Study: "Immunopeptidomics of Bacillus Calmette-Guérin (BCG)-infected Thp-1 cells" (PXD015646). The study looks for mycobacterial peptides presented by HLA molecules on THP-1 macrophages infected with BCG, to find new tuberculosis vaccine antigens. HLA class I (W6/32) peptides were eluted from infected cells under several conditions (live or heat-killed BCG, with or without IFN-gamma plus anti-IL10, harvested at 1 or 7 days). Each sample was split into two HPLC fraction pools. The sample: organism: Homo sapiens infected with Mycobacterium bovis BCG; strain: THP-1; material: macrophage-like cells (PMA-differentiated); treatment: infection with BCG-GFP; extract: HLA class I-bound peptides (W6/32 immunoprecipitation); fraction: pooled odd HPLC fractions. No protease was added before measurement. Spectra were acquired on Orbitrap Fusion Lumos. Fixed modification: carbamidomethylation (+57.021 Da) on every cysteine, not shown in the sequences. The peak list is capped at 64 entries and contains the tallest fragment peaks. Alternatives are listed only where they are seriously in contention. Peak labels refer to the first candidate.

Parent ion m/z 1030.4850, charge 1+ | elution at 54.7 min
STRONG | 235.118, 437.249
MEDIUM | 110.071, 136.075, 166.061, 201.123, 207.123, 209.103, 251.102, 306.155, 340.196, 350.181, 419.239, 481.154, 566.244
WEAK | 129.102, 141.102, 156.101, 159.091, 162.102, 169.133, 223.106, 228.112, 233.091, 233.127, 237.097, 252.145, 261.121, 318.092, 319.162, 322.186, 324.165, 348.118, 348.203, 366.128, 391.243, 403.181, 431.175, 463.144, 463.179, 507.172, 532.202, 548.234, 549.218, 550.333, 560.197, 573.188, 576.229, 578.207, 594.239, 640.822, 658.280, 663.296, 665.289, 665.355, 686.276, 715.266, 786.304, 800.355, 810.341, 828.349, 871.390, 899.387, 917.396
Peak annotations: {"y3 +HAL": 340.196, "y4 +P": 437.249, "y5 +I": 550.333, "y6 +D": 665.355, "b2 +YS": 251.102, "b3 +D": 366.128, "b4 +D": 481.154, "b5 +I": 594.239, "b7 +PH": 828.349, "b8 +A": 899.387, "y3-18": 322.186, "y4-18": 419.239, "b4-18": 463.144, "b5-18": 576.229, "b7-18": 810.341, "a2": 223.106, "a5": 566.244, "a7": 800.355, "a8": 871.390, "internal PHA": 306.155, "internal SDD": 318.092, "internal IPH": 348.203, "internal SDDI": 431.175, "immonium H": 110.071, "immonium Y": 136.075}
Best match: YSDDIPHAL
Chance of being right: 0.99
Next best: n/a
Cleavages seen: 7 of 8 | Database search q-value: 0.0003 | From protein: Eukaryotic translation initiation factor 3 subunit E (EIF3E, P60228) | Neutral mass: 1029.478 Da